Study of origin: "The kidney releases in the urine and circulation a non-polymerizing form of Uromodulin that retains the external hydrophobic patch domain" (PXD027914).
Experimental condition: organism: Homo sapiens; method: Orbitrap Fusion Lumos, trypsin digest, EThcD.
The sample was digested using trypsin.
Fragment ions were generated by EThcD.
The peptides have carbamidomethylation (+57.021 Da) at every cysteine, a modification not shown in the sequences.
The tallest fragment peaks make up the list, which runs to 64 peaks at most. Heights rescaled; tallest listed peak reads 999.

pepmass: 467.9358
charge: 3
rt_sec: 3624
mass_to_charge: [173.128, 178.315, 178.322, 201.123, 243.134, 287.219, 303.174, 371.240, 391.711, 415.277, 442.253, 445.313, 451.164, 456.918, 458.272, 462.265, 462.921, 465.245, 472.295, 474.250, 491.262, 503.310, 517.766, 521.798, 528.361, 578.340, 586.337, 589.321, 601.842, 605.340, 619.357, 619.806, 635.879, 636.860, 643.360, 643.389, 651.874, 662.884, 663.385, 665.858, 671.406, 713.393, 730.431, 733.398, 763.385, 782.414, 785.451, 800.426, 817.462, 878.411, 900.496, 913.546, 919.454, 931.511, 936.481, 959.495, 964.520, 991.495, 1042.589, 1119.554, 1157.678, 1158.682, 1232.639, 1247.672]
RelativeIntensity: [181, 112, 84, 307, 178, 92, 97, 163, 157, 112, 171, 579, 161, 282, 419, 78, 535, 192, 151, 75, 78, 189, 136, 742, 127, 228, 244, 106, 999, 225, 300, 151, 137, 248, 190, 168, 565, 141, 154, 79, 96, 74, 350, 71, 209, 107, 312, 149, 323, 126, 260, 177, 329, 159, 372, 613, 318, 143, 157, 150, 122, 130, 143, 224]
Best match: MPIINSQVKPFK, probability 99%
PTMs: none | Share of listed intensity explained: 16% | Cleavages seen: 7 of 11 | Observed mass: 1400.786 Da
Annotated peaks:
m/z 635.879: y11 2+
m/z 503.310: z4
m/z 730.431: z6
m/z 817.462: z7
m/z 931.511: z8
m/z 1157.678: z10
m/z 472.295: c4
m/z 586.337: c5
m/z 900.496: c8
m/z 636.860: c11 2+
m/z 1158.682: z10+H